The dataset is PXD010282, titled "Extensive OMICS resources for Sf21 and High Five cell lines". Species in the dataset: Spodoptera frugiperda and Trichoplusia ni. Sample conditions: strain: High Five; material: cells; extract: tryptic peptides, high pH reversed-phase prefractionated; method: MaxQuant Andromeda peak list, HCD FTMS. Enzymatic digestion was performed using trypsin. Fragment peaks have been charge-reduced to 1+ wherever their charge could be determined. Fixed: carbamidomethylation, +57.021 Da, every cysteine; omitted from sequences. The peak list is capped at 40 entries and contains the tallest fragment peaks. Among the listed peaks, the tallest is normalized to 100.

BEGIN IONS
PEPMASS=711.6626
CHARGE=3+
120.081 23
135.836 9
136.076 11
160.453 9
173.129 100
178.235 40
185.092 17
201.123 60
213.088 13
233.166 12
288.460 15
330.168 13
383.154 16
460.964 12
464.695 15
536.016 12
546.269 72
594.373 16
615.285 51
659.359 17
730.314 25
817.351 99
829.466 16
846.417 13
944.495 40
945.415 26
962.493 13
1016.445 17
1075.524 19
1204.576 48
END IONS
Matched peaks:
m/z 120.08: immonium F
m/z 185.09: a2
m/z 213.09: b2
m/z 383.15: b4-H2O
m/z 464.70: y8-NH3^2+
m/z 615.29: y5
m/z 730.31: y6
m/z 817.35: y7
m/z 945.42: y8
m/z 1016.45: y9
Rank 1: DPTSVELFDLAQSN[Deamidated]SEHSR
Posterior probability: 0.90
Competing matches: -
Formula: C89H137N25O36
Mass error: +0.1 ppm
Explained intensity: 36%
Bond coverage: 6 of 18
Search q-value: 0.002
Order taken from the database: D1-P2, T3-L10, S15-R19